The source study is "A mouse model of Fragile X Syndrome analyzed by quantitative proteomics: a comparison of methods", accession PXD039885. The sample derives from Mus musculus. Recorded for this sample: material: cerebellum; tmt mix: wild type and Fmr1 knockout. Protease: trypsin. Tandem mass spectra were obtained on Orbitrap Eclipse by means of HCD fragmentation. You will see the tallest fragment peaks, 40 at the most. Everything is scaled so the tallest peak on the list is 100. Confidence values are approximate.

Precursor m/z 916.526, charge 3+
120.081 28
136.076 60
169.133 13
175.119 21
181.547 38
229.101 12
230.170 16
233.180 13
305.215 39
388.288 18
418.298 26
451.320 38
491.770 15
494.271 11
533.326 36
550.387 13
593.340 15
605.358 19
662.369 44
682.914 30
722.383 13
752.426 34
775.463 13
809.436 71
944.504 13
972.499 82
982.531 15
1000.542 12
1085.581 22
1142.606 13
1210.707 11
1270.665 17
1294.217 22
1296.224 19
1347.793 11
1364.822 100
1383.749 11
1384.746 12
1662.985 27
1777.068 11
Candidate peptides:
1. [TMTpro]-LDEFYIGQIPLK[TMTpro]EVTFAR (99%)
Modified residues: a TMTpro tag on the N-terminus and a TMTpro tag on K12 | Monoisotopic mass: 2746.5555 Da | Explained intensity: 68% | Bonds covered: 13 of 17 | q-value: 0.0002 | Source protein: Histone-lysine N-methyltransferase SETD1A (Setd1a, E9PYH6) | Position in protein: 83-100 | Organism: Mus musculus
Ion assignments:
120.081 28 Imm-F
136.076 60 Imm-Y
169.133 13 ?
175.119 21 y1
181.547 38 ?
229.101 12 ?
230.170 16 ?
233.180 13 ?
305.215 39 intact tag
388.288 18 ?
418.298 26 b1
451.320 38 ?
491.770 15 ?
494.271 11 y4
533.326 36 b2
550.387 13 ?
593.340 15 y5
605.358 19 ?
662.369 44 b3
682.914 30 y9²⁺
722.383 13 y6
752.426 34 ?
775.463 13 ?
809.436 71 b4
944.504 13 a5
972.499 82 b5
982.531 15 ?
1000.542 12 ?
1085.581 22 b6
1142.606 13 b7
1210.707 11 ?
1270.665 17 b8
1294.217 22 ?
1296.224 19 ?
1347.793 11 y9-NH3
1364.822 100 y9
1383.749 11 b9
1384.746 12 b9 M+1
1662.985 27 y12
1777.068 11 ?